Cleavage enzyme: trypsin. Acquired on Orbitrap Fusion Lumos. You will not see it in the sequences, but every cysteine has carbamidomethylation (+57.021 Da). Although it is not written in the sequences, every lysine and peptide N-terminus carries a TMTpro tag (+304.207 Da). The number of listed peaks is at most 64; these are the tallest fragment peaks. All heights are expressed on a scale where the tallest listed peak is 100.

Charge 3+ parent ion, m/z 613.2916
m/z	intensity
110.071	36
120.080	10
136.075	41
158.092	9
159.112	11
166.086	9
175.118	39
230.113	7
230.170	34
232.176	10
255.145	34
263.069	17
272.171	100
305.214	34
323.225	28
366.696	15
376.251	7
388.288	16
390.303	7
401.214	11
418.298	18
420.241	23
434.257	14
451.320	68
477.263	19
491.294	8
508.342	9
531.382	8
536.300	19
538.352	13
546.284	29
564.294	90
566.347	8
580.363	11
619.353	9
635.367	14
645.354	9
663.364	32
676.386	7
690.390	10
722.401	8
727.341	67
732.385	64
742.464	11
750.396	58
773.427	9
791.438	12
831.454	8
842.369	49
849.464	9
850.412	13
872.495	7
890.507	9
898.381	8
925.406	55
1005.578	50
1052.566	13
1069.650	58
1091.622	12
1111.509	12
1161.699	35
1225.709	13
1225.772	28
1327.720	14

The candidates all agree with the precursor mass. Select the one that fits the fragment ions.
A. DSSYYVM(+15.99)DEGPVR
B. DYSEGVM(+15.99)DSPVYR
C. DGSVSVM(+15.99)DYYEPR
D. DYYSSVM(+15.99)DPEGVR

C

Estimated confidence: 99%
Explained peaks: 175.12 [y1], 272.17 [y2], 401.21 [y3], 727.34 [y5], 842.37 [y6], 420.24 [b1], 477.26 [b2], 564.29 [b3], 663.36 [b4], 750.40 [b5], 849.46 [b6], 158.09 [y1-NH3], 255.15 [y2-NH3], 925.41 [y7-CH4SO], 1111.51 [y9-CH4SO], 546.28 [b3-H2O], 645.35 [b4-H2O], 732.39 [b5-H2O], 831.45 [b6-H2O], 536.30 [a3], 635.37 [a4], 722.40 [a5], 263.07 [internal M(+15.99)D], 136.08 [immonium Y], 305.21 [tag ion]